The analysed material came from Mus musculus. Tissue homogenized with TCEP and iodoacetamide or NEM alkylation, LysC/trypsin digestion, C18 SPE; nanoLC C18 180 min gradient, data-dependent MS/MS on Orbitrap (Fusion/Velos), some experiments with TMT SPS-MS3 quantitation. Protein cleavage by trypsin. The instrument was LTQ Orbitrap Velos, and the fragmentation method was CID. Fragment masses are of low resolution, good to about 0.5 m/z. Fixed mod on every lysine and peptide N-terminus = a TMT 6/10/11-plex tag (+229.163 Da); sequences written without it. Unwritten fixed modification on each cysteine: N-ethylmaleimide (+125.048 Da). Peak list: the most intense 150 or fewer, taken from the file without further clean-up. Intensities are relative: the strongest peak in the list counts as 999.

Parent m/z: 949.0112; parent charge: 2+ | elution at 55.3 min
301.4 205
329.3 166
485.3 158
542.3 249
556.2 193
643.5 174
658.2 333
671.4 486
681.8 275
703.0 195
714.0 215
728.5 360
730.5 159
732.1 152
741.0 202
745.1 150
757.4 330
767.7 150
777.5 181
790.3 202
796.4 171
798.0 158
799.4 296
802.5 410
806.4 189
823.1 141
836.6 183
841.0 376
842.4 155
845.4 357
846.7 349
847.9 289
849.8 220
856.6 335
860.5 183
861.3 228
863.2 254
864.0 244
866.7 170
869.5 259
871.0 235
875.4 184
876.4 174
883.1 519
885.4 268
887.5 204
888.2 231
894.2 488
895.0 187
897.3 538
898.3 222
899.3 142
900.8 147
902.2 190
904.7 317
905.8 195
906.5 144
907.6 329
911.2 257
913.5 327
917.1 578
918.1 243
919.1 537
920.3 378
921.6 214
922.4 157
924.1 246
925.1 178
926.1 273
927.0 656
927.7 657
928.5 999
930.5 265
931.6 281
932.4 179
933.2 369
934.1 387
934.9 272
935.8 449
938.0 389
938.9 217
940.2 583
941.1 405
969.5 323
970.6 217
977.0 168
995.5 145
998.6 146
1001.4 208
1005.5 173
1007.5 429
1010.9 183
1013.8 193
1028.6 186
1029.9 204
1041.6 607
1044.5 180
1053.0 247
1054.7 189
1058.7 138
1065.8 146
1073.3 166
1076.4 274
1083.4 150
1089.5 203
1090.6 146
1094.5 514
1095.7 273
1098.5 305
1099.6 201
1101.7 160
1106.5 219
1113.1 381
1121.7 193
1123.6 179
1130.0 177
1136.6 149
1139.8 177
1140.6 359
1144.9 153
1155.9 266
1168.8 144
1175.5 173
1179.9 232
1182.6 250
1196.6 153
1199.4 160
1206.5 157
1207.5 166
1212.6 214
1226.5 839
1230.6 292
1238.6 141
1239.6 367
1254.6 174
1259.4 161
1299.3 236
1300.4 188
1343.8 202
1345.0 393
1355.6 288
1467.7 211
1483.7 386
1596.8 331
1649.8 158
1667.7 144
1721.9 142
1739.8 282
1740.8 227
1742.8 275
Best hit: ALQEGAEIVVCTPGR
Match probability: 99%
Molecular formula: C79[13C]4H138N21[15N]O26S | Calculated mass: 1895.9978 Da | Bonds covered: 11 of 14 | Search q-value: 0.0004
Fragment ions: b(7) (928.5); y(11) (1226.5); b(8) (1041.6); parent-H2O 2+ (940.2); b(4) (671.4); y(13) (1483.7); b(10) (1239.6); b(5) (728.5); b(9) (1140.6); y(7) (856.6); y(5) (658.2); y(14) (1596.8); y(6) (757.4); y(8) (969.5); y(9) (1098.5); b(6) (799.4); y(12) (1355.6); b(3) (542.3); y(8) isotope (970.6); b(1) (301.4); y(9) isotope (1099.6); b(9)-NH3 (1123.6); a(4) (643.5); y(3) (329.3); y(8) 2+ (485.3)